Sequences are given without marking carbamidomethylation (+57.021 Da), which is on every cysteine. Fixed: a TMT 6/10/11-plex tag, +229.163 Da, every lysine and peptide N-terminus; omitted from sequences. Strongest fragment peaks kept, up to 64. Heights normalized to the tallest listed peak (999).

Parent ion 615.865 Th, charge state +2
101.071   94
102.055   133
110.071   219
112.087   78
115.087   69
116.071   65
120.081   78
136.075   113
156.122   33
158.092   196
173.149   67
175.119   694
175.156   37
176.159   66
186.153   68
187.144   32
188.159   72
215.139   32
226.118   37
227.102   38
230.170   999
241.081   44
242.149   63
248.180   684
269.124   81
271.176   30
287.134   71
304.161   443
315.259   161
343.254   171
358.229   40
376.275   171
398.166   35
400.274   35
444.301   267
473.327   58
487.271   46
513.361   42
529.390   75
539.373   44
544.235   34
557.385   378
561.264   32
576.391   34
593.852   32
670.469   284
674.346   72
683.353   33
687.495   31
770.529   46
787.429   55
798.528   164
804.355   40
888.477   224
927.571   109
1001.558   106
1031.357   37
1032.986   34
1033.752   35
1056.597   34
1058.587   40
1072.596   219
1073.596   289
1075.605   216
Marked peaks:
m/z 101.071: Imm-Q
m/z 102.055: Imm-E
m/z 112.087: Imm-R-NH3
m/z 158.092: y(1)-NH3
m/z 175.119: y(1)
m/z 187.144: int(TI-CO)
m/z 215.139: int(TI)
m/z 230.170: intact tag
m/z 242.149: int(LQ)
m/z 287.134: y(2)-NH3
m/z 304.161: y(2)
m/z 315.259: a(1)
m/z 343.254: b(1)
m/z 444.301: b(2)
m/z 529.390: a(3)
m/z 539.373: b(3)-H2O
m/z 544.235: y(4)-NH3
m/z 557.385: b(3)
m/z 561.264: y(4)
m/z 670.469: b(4)
m/z 674.346: y(5)
m/z 770.529: a(5)
m/z 787.429: y(6)
m/z 798.528: b(5)
m/z 888.477: y(7)
m/z 927.571: b(6)
Top candidate: LTILQEER 0.99
Modified residues: only the fixed ones | Elemental formula: C51[13C]4H96N13[15N]O17 | Theoretical neutral mass: 1229.7182 Da | Bonds covered: 7 of 7 | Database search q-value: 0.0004 | Protein: Golgb1 protein (Golgb1, B2RWW2) | Location: 1530-1537 | Protein's organism: Mus musculus | Measured neutral mass: 1229.715 Da | Order not shown by the fragments: none

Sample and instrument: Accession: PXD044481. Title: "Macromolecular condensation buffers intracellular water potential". This sample is of Mus musculus origin. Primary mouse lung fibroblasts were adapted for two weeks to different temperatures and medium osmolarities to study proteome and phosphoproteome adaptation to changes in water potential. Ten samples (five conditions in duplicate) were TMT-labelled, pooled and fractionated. Conditions of this sample: material: primary lung fibroblasts; tmt channels: control, hypoosmotic, hyperosmotic, low temperature, high temperature (duplicates) mixed in one run. Cleaved with trypsin. These are HCD spectra acquired on Q Exactive.